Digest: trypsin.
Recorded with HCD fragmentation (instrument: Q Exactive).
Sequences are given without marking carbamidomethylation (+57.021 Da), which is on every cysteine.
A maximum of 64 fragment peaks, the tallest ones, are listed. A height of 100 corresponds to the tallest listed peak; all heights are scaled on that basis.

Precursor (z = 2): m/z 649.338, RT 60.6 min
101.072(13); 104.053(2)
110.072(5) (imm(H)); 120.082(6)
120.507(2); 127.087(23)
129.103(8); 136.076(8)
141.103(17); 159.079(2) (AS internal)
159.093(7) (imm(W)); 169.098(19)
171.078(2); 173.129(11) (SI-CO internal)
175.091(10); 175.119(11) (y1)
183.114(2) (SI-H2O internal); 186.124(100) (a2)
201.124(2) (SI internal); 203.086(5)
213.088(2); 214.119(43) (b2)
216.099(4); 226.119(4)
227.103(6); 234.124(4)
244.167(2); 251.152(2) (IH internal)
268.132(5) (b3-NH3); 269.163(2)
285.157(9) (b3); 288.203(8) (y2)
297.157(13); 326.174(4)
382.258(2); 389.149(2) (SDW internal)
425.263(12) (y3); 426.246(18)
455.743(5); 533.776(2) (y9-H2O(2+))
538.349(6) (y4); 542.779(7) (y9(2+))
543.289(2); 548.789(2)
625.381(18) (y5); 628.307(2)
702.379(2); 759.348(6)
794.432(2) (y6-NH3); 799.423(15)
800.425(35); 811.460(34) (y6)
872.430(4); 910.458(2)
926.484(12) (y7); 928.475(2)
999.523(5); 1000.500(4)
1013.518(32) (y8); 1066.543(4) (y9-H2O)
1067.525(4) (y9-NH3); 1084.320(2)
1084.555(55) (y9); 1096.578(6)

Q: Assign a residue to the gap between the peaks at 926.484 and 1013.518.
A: Gap of 87.034 observed, consistent with residue mass 87.032 for serine (S).

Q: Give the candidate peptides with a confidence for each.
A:
  NVASDWSIHLR, confident

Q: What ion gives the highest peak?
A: Peak at m/z 186.124, assigned a2: the first 2 residues (NV), charge 1+, minus CO.

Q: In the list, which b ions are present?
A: b2 and b3.

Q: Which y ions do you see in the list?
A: y1, y2, y3, y4, y5, y6, y7, y8 and y9.

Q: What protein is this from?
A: Neutral alpha-glucosidase AB (GANAB, Q14697), residues 934 to 944.